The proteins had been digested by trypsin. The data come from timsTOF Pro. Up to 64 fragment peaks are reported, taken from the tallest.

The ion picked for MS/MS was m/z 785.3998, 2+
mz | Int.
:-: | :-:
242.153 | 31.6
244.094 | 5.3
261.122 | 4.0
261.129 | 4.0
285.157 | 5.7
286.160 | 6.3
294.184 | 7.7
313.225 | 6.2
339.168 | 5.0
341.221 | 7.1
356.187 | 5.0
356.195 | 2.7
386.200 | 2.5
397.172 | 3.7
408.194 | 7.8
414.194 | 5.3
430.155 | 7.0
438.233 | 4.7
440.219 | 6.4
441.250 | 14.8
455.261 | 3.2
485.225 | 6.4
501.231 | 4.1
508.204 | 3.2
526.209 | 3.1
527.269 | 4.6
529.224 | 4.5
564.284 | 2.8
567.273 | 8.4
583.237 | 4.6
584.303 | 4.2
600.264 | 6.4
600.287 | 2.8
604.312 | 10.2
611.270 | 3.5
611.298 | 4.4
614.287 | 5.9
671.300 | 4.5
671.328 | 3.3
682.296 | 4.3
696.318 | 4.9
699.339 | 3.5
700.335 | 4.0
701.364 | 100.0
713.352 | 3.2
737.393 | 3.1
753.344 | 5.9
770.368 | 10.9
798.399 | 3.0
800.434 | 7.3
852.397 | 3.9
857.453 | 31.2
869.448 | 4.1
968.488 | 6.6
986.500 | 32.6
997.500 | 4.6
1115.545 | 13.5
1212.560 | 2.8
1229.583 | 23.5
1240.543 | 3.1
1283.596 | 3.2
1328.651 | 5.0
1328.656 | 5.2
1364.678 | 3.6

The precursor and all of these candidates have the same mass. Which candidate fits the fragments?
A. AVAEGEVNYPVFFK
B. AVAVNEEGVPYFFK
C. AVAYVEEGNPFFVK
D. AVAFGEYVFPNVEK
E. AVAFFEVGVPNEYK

Result: B, AVAVNEEGVPYFFK.

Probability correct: 99%
Ions assigned: y2 +FK 294.18; y3 +F 441.25; y4 +Y 604.31; y5 +P 701.36; y6 +V 800.43; y7 +G 857.45; y8 +E 986.50; y9 +E 1115.55; y10 +N 1229.58; y11 +V 1328.65; b3 +AVA 242.15; b4 +V 341.22; b5 +N 455.26; b6 +E 584.30; b7 +E 713.35; b8 +G 770.37; b9 +V 869.45; y8-H2O 968.49; y10-NH3 1212.56; b5-NH3 438.23; b6-NH3 567.27; b7-NH3 696.32; b8-NH3 753.34; b9-NH3 852.40; a4 313.23; NE internal 244.09; PY internal 261.12; AVN internal 285.16; PYF internal 408.19; NEEG internal 430.16